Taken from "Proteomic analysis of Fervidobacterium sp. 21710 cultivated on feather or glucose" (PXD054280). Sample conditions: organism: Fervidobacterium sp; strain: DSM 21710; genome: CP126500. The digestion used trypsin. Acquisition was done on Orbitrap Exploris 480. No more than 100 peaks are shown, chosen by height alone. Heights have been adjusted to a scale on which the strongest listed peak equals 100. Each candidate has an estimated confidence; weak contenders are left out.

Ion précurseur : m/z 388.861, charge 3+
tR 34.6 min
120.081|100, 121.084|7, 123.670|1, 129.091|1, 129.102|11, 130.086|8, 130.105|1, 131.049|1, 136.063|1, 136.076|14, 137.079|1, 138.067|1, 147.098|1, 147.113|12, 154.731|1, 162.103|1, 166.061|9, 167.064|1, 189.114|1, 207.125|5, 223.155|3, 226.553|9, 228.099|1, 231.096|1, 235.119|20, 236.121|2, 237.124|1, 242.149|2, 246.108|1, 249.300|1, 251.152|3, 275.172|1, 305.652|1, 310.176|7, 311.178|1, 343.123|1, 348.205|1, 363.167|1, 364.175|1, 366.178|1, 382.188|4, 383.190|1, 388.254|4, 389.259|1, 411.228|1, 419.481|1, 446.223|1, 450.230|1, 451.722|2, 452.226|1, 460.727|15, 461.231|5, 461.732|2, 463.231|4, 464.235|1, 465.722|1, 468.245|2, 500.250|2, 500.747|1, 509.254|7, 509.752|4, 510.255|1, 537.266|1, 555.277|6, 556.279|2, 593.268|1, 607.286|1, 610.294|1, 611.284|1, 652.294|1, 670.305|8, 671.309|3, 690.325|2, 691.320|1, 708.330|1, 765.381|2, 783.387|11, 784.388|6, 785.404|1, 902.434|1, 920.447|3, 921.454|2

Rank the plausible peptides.
FPHIDSGTYK (prob. 0.99)

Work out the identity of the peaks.
- 120.081: imm. F
- 121.084: imm. F 13C
- 129.102: y1-H2O
- 130.086: y1-NH3
- 130.105: y1-H2O 13C
- 136.076: imm. Y
- 137.079: imm. Y 13C
- 147.113: y1
- 207.125: internal PH-CO
- 223.155: internal HI-CO
- 228.099: internal SGT-H2O
- 235.119: internal PH
- 236.121: internal PH 13C
- 246.108: internal SGT
- 251.152: internal HI
- 305.652: b5++
- 310.176: y2
- 311.178: y2 13C
- 348.205: internal PHI
- 364.175: b3-H2O
- 366.178: internal HID
- 382.188: b3
- 383.190: b3 13C
- 411.228: y3
- 450.230: y4-H2O
- 451.722: y8-H2O++
- 452.226: y8-H2O++ 13C
- 460.727: y8++
- 461.231: y8++ 13C
- 461.732: y8++ 13C2
- 463.231: internal PHID
- 464.235: internal PHID 13C
- 468.245: y4
- 500.250: y9-H2O++
- 500.747: y9-H2O++ 13C
- 509.254: y9++
- 509.752: y9++ 13C
- 510.255: y9++ 13C2
- 537.266: y5-H2O
- 555.277: y5
- 556.279: y5 13C
- 607.286: internal PHIDSG
- 610.294: b5
- 652.294: y6-H2O
- 670.305: y6
- 671.309: y6 13C
- 765.381: y7-H2O
- 783.387: y7
- 784.388: y7 13C
- 902.434: y8-H2O
- 920.447: y8
- 921.454: y8 13C

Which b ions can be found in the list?
b3 and b5.